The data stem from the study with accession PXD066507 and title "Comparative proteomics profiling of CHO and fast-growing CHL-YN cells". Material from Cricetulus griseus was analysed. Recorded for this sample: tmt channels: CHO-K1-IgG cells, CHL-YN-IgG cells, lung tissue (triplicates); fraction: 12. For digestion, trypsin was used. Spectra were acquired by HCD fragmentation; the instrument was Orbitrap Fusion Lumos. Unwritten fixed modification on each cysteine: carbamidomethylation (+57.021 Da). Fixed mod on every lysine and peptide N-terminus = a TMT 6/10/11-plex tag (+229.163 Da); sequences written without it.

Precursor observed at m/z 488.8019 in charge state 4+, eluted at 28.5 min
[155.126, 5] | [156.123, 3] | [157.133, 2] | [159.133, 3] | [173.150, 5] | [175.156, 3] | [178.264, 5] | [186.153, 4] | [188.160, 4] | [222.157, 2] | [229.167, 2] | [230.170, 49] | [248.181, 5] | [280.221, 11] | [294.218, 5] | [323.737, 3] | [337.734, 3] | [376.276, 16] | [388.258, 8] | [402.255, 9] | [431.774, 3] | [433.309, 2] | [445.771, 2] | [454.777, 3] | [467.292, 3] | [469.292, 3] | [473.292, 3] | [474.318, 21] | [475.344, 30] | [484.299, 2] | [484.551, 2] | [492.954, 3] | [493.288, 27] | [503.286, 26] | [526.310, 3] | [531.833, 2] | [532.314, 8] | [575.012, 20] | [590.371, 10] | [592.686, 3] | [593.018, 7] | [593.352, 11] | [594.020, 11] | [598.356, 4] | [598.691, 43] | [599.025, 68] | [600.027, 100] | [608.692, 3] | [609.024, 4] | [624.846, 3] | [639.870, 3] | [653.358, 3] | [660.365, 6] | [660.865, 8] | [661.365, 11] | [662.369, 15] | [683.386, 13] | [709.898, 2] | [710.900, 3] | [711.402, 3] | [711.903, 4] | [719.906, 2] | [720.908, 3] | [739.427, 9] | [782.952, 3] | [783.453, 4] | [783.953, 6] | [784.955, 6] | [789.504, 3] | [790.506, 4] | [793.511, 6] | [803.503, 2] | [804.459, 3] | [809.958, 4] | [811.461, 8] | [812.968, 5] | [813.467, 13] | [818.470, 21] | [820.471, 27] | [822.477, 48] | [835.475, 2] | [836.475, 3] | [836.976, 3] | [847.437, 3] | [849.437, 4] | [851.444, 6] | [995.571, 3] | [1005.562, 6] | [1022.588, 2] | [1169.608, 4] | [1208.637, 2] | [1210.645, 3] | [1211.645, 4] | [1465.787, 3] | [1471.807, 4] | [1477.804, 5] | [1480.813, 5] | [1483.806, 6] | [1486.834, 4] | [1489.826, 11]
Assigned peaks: {"376.28": "y1 +K", "475.34": "y2 +V", "590.37": "y3 +D", "474.32": "y4(2+) +K", "531.83": "y5(2+) +D", "639.87": "y7(2+) +ES", "683.39": "y8(2+) +S", "294.22": "b1(2+) +K", "337.73": "b2(2+) +S", "803.50": "b3 +E", "402.26": "b3(2+)", "445.77": "b4(2+) +S", "1005.56": "b5 +D", "503.29": "b5(2+)", "739.43": "b7(2+) +KD", "493.29": "b7(3+)", "526.31": "b8(3+) +V", "484.30": "parent-H2O(4+)", "230.17": "intact tag", "484.55": "parent-H2O(4+) isotope"}
Candidate peptides:
1. KSESDKDVK - secure
Monoisotopic mass: 1951.1761 Da
Explained intensity: 27%
Backbone bonds with an ion: 8 of 8
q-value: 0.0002